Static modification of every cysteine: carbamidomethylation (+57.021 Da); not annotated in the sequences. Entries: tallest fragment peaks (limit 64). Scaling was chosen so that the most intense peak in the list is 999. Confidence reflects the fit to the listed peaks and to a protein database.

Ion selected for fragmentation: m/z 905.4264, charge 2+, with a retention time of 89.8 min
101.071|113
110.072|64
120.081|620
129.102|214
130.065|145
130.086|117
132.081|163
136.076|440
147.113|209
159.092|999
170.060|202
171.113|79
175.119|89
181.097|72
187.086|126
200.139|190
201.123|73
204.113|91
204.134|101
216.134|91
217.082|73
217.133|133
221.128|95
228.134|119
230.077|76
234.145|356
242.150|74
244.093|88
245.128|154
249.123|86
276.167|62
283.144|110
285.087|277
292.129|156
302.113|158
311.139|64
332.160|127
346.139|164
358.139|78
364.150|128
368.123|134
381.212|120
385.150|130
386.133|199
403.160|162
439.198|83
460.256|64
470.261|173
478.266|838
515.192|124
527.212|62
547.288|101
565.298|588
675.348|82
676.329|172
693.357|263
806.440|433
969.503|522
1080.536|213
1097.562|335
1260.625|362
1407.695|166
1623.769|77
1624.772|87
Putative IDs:
  WN(+0.98)TFYQYLQSPFSK (0.99)
Formula: C88H116N18O24
Theoretical neutral mass: 1808.8410 Da
Intensity explained: 82%
Bond coverage: 13 of 13
Organism: Homo sapiens
Residues whose order the peaks leave open: none
Explained peaks: 159.092: imm W, 478.266: y4, 120.081: imm F, 565.298: y5, 969.503: y8, 136.076: imm Y, 806.440: y7, 1260.625: y10, 234.145: y2, 1097.562: y9, 285.087: b2-NH3, 693.357: y6, 129.102: y1-H2O, 1080.536: y9-NH3, 147.113: y1, 386.133: b3-NH3, 676.329: y6-NH3, 1407.695: y11, 346.139: int. N(+0.98)TF-H2O, 403.160: b3, 302.113: b2, 292.129: int. YQ, 245.128: int. PF, 217.133: int. PF-CO, 385.150: b3-H2O, 364.150: int. N(+0.98)TF, 332.160: int. SPF, 381.212: y3, 130.086: y1-NH3, 101.071: imm Q, 283.144: int. FY-CO, 547.288: y5-H2O, 221.128: int. TF-CO, 216.134: y2-H2O, 1624.772: y13 M+1, 249.123: int. TF, 439.198: int. FYQ, 675.348: y6-H2O, 1623.769: y13, 242.150: int. LQ, 217.082: int. N(+0.98)T, 311.139: int. FY, 460.256: y4-H2O, 527.212: int. N(+0.98)TFY

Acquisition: Sample from Homo sapiens. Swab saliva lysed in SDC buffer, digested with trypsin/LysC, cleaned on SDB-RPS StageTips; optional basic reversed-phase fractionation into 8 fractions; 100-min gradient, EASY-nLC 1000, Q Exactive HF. Recorded for this sample: material: saliva; clinical group: healthy; fraction: 6. Digested with trypsin. Method used for fragmentation: HCD.